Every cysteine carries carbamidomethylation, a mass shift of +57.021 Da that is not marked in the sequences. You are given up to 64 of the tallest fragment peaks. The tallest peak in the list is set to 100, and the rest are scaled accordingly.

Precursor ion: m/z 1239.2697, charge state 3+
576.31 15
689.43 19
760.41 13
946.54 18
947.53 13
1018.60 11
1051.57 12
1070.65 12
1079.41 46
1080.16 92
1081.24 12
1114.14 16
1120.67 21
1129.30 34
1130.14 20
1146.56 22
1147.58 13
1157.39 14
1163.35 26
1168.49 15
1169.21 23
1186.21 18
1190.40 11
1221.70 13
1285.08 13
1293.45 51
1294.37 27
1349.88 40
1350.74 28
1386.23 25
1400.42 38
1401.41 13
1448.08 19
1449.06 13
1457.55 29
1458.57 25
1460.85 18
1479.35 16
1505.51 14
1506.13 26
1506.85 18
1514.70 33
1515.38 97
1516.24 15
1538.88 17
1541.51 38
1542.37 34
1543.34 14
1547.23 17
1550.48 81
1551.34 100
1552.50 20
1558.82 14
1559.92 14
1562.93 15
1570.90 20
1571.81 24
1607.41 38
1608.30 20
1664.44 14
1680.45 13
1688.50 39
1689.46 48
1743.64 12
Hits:
* IVQYLADNTLTNLVGDADGASHSVDEAWALWTGGR - 90%
Modifications: none
Theoretical neutral mass: 3714.7914 Da
Matched intensity: 35%
Precursor neutral mass: 3714.787 Da
Peak labels:
576.31 15 y5
689.43 19 y6
760.41 13 y7
946.54 18 y8
947.53 13 y8 iso1
1018.60 11 b9
1051.57 12 unassigned
1070.65 12 y21-H2O(2+)
1079.41 46 y21(2+)
1080.16 92 unassigned
1081.24 12 unassigned
1114.14 16 unassigned
1120.67 21 unassigned
1129.30 34 y22(2+)
1130.14 20 unassigned
1146.56 22 y10
1147.58 13 y10 iso1
1157.39 14 unassigned
1163.35 26 unassigned
1168.49 15 unassigned
1169.21 23 unassigned
1186.21 18 unassigned
1190.40 11 unassigned
1221.70 13 unassigned
1285.08 13 unassigned
1293.45 51 y25(2+)
1294.37 27 unassigned
1349.88 40 y26(2+)
1350.74 28 unassigned
1386.23 25 unassigned
1400.42 38 y27(2+)
1401.41 13 unassigned
1448.08 19 unassigned
1449.06 13 unassigned
1457.55 29 y28(2+)
1458.57 25 unassigned
1460.85 18 unassigned
1479.35 16 unassigned
1505.51 14 unassigned
1506.13 26 unassigned
1506.85 18 unassigned
1514.70 33 y29(2+) or b29(2+)
1515.38 97 unassigned
1516.24 15 unassigned
1538.88 17 unassigned
1541.51 38 unassigned
1542.37 34 unassigned
1543.34 14 unassigned
1547.23 17 unassigned
1550.48 81 y30(2+)
1551.34 100 unassigned
1552.50 20 unassigned
1558.82 14 b14
1559.92 14 b14 iso1
1562.93 15 unassigned
1570.90 20 b30(2+)
1571.81 24 unassigned
1607.41 38 unassigned
1608.30 20 unassigned
1664.44 14 unassigned
1680.45 13 unassigned
1688.50 39 y32(2+)
1689.46 48 unassigned
1743.64 12 unassigned

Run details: The sample material stems from Chlamydomonas reinhardtii. Sample conditions: run type: fraction series; material: whole cells; fraction: 50. The sample was digested using trypsin. Ions fragmented via CID. Expect fragment mass errors of up to 0.5 m/z.